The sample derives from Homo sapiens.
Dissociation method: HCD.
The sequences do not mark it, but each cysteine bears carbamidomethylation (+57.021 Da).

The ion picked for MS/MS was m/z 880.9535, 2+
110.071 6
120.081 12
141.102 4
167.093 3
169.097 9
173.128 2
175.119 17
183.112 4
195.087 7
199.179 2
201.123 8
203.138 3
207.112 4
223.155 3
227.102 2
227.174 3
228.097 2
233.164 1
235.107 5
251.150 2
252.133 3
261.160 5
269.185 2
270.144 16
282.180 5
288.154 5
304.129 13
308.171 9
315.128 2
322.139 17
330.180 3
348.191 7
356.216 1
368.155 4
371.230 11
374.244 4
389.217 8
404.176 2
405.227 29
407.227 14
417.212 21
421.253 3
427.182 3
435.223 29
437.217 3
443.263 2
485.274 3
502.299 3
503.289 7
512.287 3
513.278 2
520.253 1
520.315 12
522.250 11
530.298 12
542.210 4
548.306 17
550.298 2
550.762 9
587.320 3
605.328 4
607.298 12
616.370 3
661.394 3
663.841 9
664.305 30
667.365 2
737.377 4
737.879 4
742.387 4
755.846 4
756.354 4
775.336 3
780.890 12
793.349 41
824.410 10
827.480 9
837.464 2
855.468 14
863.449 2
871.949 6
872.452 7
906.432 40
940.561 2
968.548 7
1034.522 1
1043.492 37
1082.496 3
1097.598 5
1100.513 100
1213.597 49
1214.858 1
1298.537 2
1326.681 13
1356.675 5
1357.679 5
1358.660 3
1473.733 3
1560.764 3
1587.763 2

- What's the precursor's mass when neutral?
  A neutral mass of 1759.892 Da follows from (m/z − 1.00728) × 2.

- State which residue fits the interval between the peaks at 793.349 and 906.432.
  The match is leucine or isoleucine (L/I): gap 113.083, residue mass 113.084.

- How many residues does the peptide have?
  It has 16 residues.

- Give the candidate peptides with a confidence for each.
  ISSFLLGHIEGSDMVR
Confidence: 0.99

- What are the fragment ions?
  110.071 -> imm(H), 120.081 -> imm(F), 167.093 -> internal-GH-CO, 173.128 -> a2, 175.119 -> y1, 183.112 -> b2-H2O, 195.087 -> internal-GH, 199.179 -> internal-LL-CO, 201.123 -> b2, 207.112 -> internal-SF-CO, 223.155 -> internal-HI-CO, 227.174 -> internal-LL, 233.164 -> internal-FL-CO, 235.107 -> internal-SF, 251.150 -> internal-HI, 261.160 -> internal-FL, 270.144 -> b3-H2O, 288.154 -> b3, 304.129 -> internal-SSF-H2O, 308.171 -> internal-LGH, 322.139 -> internal-SSF, 330.180 -> internal-SFL-H2O, 348.191 -> internal-SFL, 374.244 -> internal-FLL, 405.227 -> y3, 407.227 -> a4, 417.212 -> b4-H2O, 421.253 -> internal-LLGH, 435.223 -> b4, 520.253 -> y4, 520.315 -> a5, 522.250 -> y9²⁺, 530.298 -> b5-H2O, 548.306 -> b5, 550.762 -> y10²⁺, 661.394 -> b6, 663.841 -> y12²⁺, 664.305 -> y6, 737.377 -> y13²⁺, 737.879 -> y13²⁺ isotope, 775.336 -> y7-H2O, 780.890 -> y14²⁺, 793.349 -> y7, 824.410 -> y15²⁺, 827.480 -> a8, 837.464 -> b8-H2O, 855.468 -> b8, 871.949 -> p-H2O²⁺, 872.452 -> p-H2O²⁺ isotope, 906.432 -> y8, 940.561 -> a9, 968.548 -> b9, 1043.492 -> y9, 1082.496 -> y10-H2O, 1097.598 -> b10, 1100.513 -> y10, 1213.597 -> y11, 1326.681 -> y12, 1356.675 -> b13, 1357.679 -> b13 isotope